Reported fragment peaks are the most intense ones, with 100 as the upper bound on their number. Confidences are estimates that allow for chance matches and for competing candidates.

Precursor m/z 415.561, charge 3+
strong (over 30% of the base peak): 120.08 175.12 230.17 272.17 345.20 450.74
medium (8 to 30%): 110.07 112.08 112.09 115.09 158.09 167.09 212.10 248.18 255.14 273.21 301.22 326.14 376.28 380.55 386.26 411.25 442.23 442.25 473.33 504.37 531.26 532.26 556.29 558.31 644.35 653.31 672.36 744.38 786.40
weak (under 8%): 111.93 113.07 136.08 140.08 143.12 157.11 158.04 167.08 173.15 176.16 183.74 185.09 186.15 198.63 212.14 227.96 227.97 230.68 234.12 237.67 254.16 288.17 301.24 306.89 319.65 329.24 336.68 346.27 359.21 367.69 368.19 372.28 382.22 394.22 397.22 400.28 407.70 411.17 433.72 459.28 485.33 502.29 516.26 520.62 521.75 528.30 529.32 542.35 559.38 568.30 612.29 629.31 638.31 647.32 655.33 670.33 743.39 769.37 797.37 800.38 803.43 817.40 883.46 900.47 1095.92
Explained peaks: [(175.12, "y1 +R"), (272.17, "y2 +P"), (288.17, "y4++ +FR"), (803.43, "y6 +NN"), (900.47, "y7 +P"), (450.74, "y7++"), (345.20, "b1 +[+229.1629]-D"), (442.25, "b2 +P"), (556.29, "b3 +N"), (670.33, "b4 +N"), (817.40, "b5 +F"), (157.11, "y1-H2O"), (158.09, "y1-NH3"), (254.16, "y2-H2O"), (255.14, "y2-NH3"), (411.25, "y3-NH3"), (558.31, "y4-NH3"), (672.36, "y5-NH3"), (336.68, "y5-NH3++"), (786.40, "y6-NH3"), (442.23, "y7-NH3++"), (653.31, "b4-NH3"), (800.38, "b5-NH3"), (528.30, "a3"), (212.10, "PN internal"), (326.14, "PNN internal"), (532.26, "NNFR internal"), (629.31, "PNNFR internal"), (112.09, "immonium R-NH3"), (120.08, "immonium F"), (230.17, "cleaved tag")]
ID: [+229.1629]-DPNNFRPR (prob. 99%)
PTMs: a TMT 6/10/11-plex tag on the N-terminus
Calculated mass: 1243.6625 Da
Explained intensity: 58%
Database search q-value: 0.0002
Protein: Protein Pixie (pix, Q9VSS1)
Protein positions: 577-584
Species: Drosophila melanogaster

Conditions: Organism of origin: Drosophila melanogaster. The protease used was trypsin. Instrument used: Orbitrap Fusion. Fragmentation used: HCD.